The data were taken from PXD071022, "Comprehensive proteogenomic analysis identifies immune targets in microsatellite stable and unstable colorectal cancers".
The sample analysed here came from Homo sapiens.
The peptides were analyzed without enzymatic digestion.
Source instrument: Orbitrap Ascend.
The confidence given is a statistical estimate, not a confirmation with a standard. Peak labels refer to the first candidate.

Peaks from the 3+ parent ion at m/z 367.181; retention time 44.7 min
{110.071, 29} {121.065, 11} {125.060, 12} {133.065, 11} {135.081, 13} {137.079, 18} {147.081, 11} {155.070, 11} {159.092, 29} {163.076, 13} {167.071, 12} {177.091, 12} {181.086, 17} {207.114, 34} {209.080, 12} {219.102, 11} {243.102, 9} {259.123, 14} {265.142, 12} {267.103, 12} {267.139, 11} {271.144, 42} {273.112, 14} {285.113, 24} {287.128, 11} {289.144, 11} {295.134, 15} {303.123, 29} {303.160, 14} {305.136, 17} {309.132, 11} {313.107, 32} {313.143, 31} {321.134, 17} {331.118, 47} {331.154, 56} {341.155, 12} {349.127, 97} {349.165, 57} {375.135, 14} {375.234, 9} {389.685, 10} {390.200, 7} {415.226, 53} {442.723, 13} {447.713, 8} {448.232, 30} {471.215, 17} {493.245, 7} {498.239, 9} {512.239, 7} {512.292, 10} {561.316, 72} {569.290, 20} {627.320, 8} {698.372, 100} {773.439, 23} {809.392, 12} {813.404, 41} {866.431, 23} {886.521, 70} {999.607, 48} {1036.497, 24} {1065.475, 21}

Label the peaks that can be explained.
448.232: y3
561.316: y4
698.372: y5
813.404: y6
442.723: y7^2+
493.245: y8^2+
866.431: y7-H2O
110.071: imm H
159.092: imm W

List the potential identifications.
NTADHLRSW
Conf.: confident, 99%